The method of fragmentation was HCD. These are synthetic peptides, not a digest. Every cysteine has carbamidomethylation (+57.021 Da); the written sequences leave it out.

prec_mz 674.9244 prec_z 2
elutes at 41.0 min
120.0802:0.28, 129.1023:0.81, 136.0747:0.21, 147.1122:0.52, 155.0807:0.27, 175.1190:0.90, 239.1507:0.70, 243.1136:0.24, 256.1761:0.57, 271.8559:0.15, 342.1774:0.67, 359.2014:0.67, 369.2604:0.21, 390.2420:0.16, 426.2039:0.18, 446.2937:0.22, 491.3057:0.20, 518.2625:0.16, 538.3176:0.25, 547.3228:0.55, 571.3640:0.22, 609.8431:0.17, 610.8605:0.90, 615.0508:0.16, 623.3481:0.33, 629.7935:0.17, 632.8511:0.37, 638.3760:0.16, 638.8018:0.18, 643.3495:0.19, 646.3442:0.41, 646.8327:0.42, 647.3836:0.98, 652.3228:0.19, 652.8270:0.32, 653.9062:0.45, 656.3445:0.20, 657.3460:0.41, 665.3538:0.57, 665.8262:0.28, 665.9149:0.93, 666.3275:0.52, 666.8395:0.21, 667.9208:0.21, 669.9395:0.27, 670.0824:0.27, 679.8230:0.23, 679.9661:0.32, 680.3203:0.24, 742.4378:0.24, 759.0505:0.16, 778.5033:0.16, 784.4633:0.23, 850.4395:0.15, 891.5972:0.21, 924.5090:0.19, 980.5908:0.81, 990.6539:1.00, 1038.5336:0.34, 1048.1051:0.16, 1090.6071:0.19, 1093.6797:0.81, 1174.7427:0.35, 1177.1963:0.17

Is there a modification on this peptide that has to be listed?
No.

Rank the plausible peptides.
VRLPVNVLVPSR
Confidence in the match: 99%

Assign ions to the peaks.
y1 175.1190 | b2-NH3 239.1507 | b2 256.1761 | y3-NH3 342.1774 | y3 359.2014 | b3 369.2604 | b8^2+ 446.2937 | y5 571.3640 | prec-H2O^2+ 665.9149 | b7 778.5033 | y7 784.4633 | y9 980.5908 | b9 990.6539 | y10 1093.6797 | b11 1174.7427